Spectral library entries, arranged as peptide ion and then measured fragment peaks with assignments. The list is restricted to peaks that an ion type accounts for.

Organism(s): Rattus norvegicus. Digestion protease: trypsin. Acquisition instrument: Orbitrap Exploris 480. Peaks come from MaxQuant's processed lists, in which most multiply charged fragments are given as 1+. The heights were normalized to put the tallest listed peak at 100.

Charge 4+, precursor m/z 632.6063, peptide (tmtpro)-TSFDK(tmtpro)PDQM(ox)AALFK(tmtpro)
(1187.688 | 100) = b5
(451.319 | 27) = y1
(598.387 | 27) = y2
(1527.824 | 24) = b8
(1399.767 | 18) = b7
(711.470 | 14) = y3
(755.386 | 12) = b4
(1159.692 | 9) = a5
(305.214 | 9) = cleaved tag
(120.080 | 8) = imm F
(341.144 | 7) = int PDQ
(1169.678 | 4) = b5-H2O
(213.086 | 4) = int PD
(488.180 | 3) = int PDQM(ox)
(640.360 | 3) = b3
(873.450 | 3) = b10^2
(878.500 | 3) = y10-NH3^2
(782.508 | 3) = y4
(493.292 | 2) = b2
(559.218 | 2) = int PDQM(ox)A
(691.384 | 2) = b7-H2O^2
(853.546 | 1) = y5
Certainty: high

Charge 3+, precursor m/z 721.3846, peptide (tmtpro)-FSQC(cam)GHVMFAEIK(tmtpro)
(1021.483 | 100) = b6
(993.487 | 87) = a6
(110.071 | 71) = imm H
(884.423 | 38) = b5
(451.319 | 28) = y1
(564.404 | 17) = y2
(120.080 | 13) = imm F
(305.214 | 12) = cleaved tag
(764.486 | 9) = y4
(452.281 | 8) = b1
(827.403 | 6) = b4
(219.112 | 5) = int FA
Certainty: high

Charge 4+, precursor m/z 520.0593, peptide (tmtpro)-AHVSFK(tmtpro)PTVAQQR
(513.310 | 100) = b2
(799.441 | 59) = y7
(376.251 | 45) = b1
(110.071 | 44) = imm H
(305.214 | 29) = cleaved tag
(143.118 | 19) = int VA-CO
(699.410 | 19) = b4
(681.399 | 19) = b4-H2O
(1231.744 | 12) = y8
(502.273 | 10) = y4
(306.692 | 9) = b3^2
(1278.780 | 8) = b6
(348.255 | 8) = a1
(120.081 | 8) = imm F
(485.313 | 7) = a2
(175.119 | 7) = y1
(702.391 | 6) = y6
(601.340 | 6) = y5
(400.224 | 4) = y7^2
(667.410 | 4) = int SFK(tmtpro)
(171.112 | 4) = int VA
Certainty: high

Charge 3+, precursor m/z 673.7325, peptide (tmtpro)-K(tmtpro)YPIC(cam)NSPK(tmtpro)
(548.371 | 100) = y2
(450.793 | 90) = b2^2
(635.403 | 55) = y3
(555.860 | 55) = b4^2
(305.213 | 53) = cleaved tag
(737.516 | 53) = b1
(749.445 | 35) = y4
(369.261 | 21) = b1^2
(451.320 | 16) = y1
Certainty: high

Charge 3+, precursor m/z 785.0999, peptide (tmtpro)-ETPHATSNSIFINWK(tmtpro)
(1211.594 | 100) = b9-H2O
(1229.607 | 66) = b9
(769.415 | 65) = b4
(840.452 | 35) = b5
(110.071 | 34) = imm H
(751.439 | 28) = y3
(451.319 | 26) = y1
(535.302 | 25) = b2
(637.396 | 18) = y2
(305.214 | 12) = cleaved tag
Certainty: high